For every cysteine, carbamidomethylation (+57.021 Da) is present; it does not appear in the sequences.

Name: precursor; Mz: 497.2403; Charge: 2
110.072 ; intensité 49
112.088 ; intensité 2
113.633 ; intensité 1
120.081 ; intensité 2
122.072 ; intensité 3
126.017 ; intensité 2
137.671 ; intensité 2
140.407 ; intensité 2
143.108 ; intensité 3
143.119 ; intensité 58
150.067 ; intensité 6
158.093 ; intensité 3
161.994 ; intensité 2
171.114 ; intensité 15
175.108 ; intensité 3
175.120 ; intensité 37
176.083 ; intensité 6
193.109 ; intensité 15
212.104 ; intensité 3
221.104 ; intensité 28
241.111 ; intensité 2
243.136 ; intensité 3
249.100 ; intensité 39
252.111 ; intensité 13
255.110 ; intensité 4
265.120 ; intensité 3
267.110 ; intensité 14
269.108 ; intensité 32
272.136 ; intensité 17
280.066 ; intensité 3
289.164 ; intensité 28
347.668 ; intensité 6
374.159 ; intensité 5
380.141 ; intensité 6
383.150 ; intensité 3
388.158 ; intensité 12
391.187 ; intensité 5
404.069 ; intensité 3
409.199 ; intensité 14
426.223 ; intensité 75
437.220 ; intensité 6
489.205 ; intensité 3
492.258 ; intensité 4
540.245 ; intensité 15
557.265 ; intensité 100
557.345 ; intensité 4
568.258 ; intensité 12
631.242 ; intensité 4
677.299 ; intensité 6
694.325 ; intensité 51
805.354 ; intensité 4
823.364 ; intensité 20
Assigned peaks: 175.120 = y1 +R; 289.164 = y2 +N; 426.223 = y3 +H; 557.265 = y4 +M; 694.325 = y5 +H; 347.668 = y5²⁺; 823.364 = y6 +E; 171.114 = b2 +GL; 437.220 = b4 +EH; 568.258 = b5 +M; 158.093 = y1-NH3; 272.136 = y2-NH3; 409.199 = y3-NH3; 540.245 = y4-NH3; 677.299 = y5-NH3; 805.354 = y6-H2O; 143.119 = a2; 241.111 = internal-HM-CO; 243.136 = internal-LE; 249.100 = internal-EH-H2O; 252.111 = internal-HN; 267.110 = internal-EH; 269.108 = internal-HM; 383.150 = internal-MHN; 110.072 = Imm-H; 112.088 = Imm-R-NH3
Putative peptide: GLEHMHNR [99%]
Modified residues: none; Mass error: +5.0 ppm; Bond coverage: 6 of 7; Precursor neutral mass: 992.466 Da; Residues whose order the peaks leave open: G1-L2

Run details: Sample: Homo sapiens. Ion dissociation was performed by HCD.